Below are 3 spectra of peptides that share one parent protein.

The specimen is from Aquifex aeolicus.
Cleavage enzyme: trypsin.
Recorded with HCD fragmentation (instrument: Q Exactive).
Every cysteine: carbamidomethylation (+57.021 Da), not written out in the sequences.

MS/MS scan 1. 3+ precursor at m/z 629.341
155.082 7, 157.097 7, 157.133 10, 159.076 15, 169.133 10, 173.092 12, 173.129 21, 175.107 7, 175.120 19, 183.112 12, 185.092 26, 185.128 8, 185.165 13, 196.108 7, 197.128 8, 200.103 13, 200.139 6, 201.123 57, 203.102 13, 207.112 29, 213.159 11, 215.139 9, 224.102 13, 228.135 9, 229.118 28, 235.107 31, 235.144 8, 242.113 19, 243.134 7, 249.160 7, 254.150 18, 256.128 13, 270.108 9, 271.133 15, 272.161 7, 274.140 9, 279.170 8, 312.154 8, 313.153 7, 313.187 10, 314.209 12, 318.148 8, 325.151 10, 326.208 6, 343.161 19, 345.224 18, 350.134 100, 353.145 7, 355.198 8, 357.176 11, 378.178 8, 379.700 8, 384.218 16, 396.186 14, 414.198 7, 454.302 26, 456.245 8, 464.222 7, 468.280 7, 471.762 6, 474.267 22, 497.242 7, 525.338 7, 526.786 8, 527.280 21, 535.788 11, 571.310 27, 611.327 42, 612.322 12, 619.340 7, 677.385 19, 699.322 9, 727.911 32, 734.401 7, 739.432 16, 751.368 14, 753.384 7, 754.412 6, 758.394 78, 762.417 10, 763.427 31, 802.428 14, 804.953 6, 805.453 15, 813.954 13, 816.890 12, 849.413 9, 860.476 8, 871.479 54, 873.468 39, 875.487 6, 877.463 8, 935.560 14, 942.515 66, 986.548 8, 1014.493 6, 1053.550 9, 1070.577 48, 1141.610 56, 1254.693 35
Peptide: GTTTATVLAQAIFHEGLR (0.99)
Interpreted peaks: 758.39 y_6 | 942.52 y_8 | 201.12 internal TV | 1141.61 y_10 | 871.48 y_7 | 1070.58 y_9 | 611.33 y_5 | 1254.69 y_11 | 727.91 y_13²⁺ | 763.43 y_14²⁺ | 571.31 y_10²⁺ | 185.09 internal TT-H2O | 474.27 y_4 | 527.28 y_9-NH3²⁺ | 173.13 internal TV-CO | 343.16 b_4-H2O | 242.11 b_3-H2O | 677.39 y_12²⁺ | 175.12 y_1 | 345.22 y_3 | 254.15 internal ATV-H2O | 159.08 b_2 | 813.95 y_15²⁺ | 185.17 internal VL-CO | 200.10 internal AQ | 256.13 internal TTA-H2O | 203.10 internal TT | 183.11 internal TV-H2O | 173.09 internal TA | 314.21 internal TVL | 213.16 internal VL | 535.79 y_9²⁺ | 313.19 internal LAQ | 157.13 internal LA-CO | 274.14 internal TTA | 1053.55 y_9-NH3 | 185.13 internal LA | 526.79 y_9-H2O²⁺ | 379.70 y_6²⁺ | 175.11 internal TT-CO | 414.20 b_5-H2O | 619.34 y_11-NH3²⁺ | 272.16 internal ATV | 155.08 internal TA-H2O | 471.76 y_8²⁺ | 804.95 y_15-H2O²⁺

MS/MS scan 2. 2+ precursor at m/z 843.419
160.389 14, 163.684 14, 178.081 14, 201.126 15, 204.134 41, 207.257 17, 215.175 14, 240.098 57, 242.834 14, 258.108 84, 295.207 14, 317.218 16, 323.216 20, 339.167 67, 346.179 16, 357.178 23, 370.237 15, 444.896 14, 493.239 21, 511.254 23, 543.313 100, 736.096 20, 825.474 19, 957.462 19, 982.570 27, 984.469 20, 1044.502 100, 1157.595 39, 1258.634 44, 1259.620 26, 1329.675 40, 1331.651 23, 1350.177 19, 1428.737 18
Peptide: EQVATISANNDPEIGK (0.99)
Interpreted peaks: 543.31 y_5 | 1044.50 y_10 | 258.11 b_2 | 339.17 b_3-H2O | 240.10 b_2-H2O | 1258.63 y_12 | 204.13 y_2 | 1329.68 y_13 | 1157.60 y_11 | 357.18 b_3 | 511.25 b_5-H2O | 957.46 y_9 | 1428.74 y_14 | 317.22 y_3 | 201.13 internal IS

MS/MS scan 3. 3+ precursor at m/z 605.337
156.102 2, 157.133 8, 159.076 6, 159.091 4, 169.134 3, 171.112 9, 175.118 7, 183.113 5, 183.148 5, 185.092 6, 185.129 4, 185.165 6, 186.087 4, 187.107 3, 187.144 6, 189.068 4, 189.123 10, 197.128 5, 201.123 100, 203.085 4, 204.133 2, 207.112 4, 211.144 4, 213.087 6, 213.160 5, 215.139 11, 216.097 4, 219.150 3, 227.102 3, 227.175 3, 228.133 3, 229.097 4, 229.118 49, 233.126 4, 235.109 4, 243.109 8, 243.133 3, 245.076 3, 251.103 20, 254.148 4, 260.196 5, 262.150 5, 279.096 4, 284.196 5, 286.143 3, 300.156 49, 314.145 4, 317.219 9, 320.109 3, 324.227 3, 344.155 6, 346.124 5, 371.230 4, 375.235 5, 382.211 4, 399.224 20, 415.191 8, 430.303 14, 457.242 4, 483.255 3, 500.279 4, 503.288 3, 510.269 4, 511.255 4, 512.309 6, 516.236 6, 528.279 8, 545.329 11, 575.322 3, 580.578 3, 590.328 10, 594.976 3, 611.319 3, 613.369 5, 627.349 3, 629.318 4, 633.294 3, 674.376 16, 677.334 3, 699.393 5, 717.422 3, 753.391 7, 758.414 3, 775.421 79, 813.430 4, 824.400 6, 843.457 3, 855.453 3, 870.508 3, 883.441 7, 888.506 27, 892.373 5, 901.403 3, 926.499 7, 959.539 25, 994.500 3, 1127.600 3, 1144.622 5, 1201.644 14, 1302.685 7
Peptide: DIAVLTGGQAITEDLGIK (0.99)
Interpreted peaks: 201.12 a_2 | 775.42 y_7 | 300.16 b_3 | 229.12 b_2 | 888.51 y_8 | 959.54 y_9 | 399.22 b_4 | 674.38 y_6 | 430.30 y_4 | 1201.64 y_12 | 215.14 internal LT | 545.33 y_5 | 317.22 y_3 | 171.11 internal AV | 243.11 internal GGQ | 157.13 internal IA-CO | 926.50 b_10 | 1302.69 y_13 | 187.14 internal LT-CO | 185.17 internal VL-CO | 512.31 b_5 | 159.08 internal TG | 344.16 internal TGGQ | 1144.62 y_11 | 346.12 internal TED | 284.20 internal IAV | 213.16 internal VL | 699.39 y_14-H2O²⁺ | 197.13 internal LT-H2O | 260.20 y_2 | 216.10 internal TGG | 185.13 internal IA | 186.09 internal GQ | 314.15 internal GGQA | 371.23 a_4 | 245.08 internal ED | 1127.60 y_11-NH3 | 855.45 b_9

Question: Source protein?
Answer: Chaperonin GroEL (groEL, O67943).

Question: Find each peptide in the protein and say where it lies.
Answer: GTTTATVLAQAIFHEGLR (88-105), EQVATISANNDPEIGK (145-160), DIAVLTGGQAITEDLGIK (291-308).

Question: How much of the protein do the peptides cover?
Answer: The coverage comes to 52 of 545 residues, or 10%.